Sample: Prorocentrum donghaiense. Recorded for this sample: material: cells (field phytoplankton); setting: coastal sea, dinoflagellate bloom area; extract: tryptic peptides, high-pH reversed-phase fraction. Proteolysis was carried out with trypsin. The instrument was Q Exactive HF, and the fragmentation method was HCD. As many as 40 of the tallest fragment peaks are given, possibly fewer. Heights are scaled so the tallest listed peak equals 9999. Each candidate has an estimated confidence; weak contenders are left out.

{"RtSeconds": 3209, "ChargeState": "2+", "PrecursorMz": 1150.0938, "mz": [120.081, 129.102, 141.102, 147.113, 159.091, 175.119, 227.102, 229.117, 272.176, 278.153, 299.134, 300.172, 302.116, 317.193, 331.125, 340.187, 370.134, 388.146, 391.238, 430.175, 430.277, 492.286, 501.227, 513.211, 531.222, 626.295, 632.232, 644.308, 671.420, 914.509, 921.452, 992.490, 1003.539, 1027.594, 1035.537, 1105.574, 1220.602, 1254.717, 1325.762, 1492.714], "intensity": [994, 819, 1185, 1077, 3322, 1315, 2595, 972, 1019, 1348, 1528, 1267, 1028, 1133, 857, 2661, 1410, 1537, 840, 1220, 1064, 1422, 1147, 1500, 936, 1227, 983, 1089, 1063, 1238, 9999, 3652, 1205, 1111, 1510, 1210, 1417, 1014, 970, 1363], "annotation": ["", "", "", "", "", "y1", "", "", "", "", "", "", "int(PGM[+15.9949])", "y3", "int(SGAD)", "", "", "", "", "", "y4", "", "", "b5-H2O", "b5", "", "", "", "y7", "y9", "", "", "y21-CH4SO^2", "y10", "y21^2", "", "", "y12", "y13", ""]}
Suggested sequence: QTPGM[+15.9949]SGADLANLLNEGAILAAR, probability 85%
Mods: oxidation on M5
Monoisotopic mass: 2298.1638 Da
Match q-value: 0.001
Measured neutral mass: 2298.173 Da